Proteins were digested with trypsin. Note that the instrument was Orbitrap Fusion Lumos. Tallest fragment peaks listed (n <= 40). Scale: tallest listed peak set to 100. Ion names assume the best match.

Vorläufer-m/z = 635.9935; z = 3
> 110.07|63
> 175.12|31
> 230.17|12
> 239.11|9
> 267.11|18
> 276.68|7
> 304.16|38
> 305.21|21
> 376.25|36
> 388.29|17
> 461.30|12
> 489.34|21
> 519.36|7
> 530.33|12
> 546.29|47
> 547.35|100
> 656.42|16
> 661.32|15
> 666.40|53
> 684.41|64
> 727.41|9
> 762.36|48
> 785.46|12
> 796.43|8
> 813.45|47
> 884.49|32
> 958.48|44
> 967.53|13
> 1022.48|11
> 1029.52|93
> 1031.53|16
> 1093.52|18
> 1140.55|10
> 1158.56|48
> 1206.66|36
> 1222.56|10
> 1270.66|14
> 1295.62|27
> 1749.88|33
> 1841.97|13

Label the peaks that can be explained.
{"b2": 547.35, "y9-CH4SO": 1029.52, "b3": 684.41, "imm. H": 110.07, "b3-H2O": 666.40, "y10-CH4SO": 1158.56, "y6": 762.36, "y4": 546.29, "b4": 813.45, "y8-CH4SO": 958.48, "y2": 304.16, "b5": 884.49, "y1": 175.12, "y11-CH4SO": 1295.62, "tag ion": 305.21, "int(HE)": 267.11, "y9": 1093.52, "a3": 656.42, "b6": 1031.53, "y5": 661.32, "b6-CH4SO": 967.53, "b2-NH3": 530.33, "a4": 785.46, "y8": 1022.48, "y10": 1222.56, "int(HE-CO)": 239.11, "b4-NH3": 796.43, "a2": 519.36}

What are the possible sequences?
NK[+304.2071]HEAM[+15.9949]ITDLEER
Est. probability: 99%

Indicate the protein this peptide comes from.
Myosin-9 (Myh9, Q8VDD5), residues 1023 to 1035.